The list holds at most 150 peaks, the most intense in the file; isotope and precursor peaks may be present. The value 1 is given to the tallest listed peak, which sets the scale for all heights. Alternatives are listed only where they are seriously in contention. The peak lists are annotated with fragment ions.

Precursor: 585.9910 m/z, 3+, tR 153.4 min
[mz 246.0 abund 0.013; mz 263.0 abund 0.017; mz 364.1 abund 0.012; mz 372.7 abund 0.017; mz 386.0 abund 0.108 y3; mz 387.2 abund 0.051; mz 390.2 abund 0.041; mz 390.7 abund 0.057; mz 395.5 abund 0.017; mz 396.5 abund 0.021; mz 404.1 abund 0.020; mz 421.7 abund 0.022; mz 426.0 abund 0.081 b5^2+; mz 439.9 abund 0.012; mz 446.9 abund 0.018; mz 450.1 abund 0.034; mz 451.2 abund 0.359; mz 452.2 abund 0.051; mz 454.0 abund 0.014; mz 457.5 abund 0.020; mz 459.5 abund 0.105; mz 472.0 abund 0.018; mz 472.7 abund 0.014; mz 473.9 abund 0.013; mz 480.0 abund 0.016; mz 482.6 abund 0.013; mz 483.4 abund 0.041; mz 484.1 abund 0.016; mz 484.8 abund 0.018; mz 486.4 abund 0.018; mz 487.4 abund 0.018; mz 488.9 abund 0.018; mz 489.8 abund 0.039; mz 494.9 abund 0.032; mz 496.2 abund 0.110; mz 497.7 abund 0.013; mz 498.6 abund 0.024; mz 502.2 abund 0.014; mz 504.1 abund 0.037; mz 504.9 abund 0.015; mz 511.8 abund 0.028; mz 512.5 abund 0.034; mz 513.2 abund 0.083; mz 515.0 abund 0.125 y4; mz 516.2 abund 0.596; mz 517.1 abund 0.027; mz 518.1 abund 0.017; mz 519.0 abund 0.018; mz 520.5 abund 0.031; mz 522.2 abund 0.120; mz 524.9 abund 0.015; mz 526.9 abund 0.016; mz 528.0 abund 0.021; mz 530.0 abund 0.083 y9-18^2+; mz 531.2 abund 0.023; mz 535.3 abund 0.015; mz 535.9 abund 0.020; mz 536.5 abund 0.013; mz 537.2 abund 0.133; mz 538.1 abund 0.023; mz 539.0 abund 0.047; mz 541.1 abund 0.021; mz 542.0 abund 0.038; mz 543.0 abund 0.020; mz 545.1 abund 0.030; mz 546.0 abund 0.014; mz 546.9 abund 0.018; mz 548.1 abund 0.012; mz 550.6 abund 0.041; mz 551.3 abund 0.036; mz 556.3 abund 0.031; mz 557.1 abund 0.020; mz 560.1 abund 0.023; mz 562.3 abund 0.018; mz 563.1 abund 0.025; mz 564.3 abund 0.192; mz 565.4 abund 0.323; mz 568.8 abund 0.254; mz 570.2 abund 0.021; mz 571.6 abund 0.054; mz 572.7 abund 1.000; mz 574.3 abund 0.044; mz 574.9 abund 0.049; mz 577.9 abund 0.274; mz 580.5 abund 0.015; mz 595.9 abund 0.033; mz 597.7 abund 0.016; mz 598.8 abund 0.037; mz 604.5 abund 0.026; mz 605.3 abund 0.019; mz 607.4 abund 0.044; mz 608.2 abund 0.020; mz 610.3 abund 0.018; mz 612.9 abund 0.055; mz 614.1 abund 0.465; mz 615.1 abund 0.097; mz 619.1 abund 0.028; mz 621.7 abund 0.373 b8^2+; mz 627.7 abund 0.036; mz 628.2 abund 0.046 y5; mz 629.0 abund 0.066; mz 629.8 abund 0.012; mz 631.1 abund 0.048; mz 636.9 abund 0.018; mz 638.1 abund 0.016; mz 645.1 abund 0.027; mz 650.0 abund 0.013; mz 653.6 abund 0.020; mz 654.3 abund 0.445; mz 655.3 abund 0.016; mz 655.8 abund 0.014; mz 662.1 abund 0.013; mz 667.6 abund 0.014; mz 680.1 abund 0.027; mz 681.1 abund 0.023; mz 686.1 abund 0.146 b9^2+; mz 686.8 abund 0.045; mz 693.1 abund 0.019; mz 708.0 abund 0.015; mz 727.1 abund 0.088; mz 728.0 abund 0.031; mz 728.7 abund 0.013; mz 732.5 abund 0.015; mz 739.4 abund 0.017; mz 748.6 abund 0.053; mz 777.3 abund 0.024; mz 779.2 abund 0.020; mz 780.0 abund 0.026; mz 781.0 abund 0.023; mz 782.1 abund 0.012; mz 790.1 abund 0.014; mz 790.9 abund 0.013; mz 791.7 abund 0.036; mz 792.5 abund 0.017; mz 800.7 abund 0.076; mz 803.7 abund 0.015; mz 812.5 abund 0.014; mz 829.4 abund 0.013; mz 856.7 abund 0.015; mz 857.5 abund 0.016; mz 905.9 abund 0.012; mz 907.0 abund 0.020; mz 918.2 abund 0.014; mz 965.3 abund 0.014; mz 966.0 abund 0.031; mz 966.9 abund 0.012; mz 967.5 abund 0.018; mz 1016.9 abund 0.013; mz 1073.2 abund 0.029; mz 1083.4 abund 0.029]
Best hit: [+304.2071]-VIYVADYIEPNR [90%]
Formula: C75[13C]7H127N17[15N]2O23
Mass error: -0.9 ppm
Intensity explained: 11%
Bonds covered: 4 of 11
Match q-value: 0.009
Observed mass: 1754.951 Da

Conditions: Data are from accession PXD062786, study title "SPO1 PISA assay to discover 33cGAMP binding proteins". Species: Bacillus phage SPO1. Infected lysate plus ligand (200 µM) heated 48–58 °C; soluble fraction reduced, alkylated, precipitated, trypsin/LysC digested, TMTpro 16-plex labelled, pooled, high-pH fractionated (6); Orbitrap Eclipse with FAIMS, 180-min nanoLC, SPS-MS3 quantification. Sample conditions: material: phage-infected cell lysate; extract: soluble protein after heat treatment (PISA); multiplexed conditions: buffer control, 3′3′-cGAMP 200 µM, 3′3′-cGG 200 µM; heat gradient 48–58 °C. Enzymatic digestion was performed using trypsin. Data were collected with CID fragmentation on Orbitrap Eclipse. MS2 resolution: low (0.5 m/z tolerance).